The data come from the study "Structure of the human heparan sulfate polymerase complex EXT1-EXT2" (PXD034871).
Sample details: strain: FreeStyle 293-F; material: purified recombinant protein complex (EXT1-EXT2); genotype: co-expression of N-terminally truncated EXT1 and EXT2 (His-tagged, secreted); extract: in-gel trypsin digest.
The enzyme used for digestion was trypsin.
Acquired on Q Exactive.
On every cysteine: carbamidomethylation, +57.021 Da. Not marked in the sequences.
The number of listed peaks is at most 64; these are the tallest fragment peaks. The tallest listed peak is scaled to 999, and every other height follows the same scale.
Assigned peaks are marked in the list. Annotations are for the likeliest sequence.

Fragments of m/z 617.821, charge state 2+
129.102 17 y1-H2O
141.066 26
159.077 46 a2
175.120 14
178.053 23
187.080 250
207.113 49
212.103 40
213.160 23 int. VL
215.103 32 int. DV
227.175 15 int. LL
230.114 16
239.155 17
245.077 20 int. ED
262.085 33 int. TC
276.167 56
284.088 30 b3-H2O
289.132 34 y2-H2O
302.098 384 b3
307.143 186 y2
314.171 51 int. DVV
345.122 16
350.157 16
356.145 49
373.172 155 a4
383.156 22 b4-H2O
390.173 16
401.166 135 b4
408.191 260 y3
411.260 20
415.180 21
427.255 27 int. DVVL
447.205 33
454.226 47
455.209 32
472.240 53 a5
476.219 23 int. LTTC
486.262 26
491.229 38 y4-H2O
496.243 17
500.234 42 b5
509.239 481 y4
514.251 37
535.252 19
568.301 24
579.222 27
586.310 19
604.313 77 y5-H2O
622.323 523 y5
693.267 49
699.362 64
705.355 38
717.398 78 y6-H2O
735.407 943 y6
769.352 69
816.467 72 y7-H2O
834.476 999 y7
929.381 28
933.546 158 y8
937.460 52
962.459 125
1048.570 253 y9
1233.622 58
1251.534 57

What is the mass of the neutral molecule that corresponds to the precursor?
Neutral mass = 2 × (m/z − 1.00728) = 1233.627 Da.

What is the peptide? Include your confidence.
GEDVVLLTTCK
Confidence: 99%
Runners-up: n/a

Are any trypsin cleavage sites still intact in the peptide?
None present.

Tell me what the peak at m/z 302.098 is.
The peak at m/z 302.098 is assigned to b3, which represents the first 3 residues (GED), charge 1+.

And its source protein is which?
Exostosin-1 (EXT1, Q16394), residues 289 to 299.

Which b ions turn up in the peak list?
b3, b4 and b5.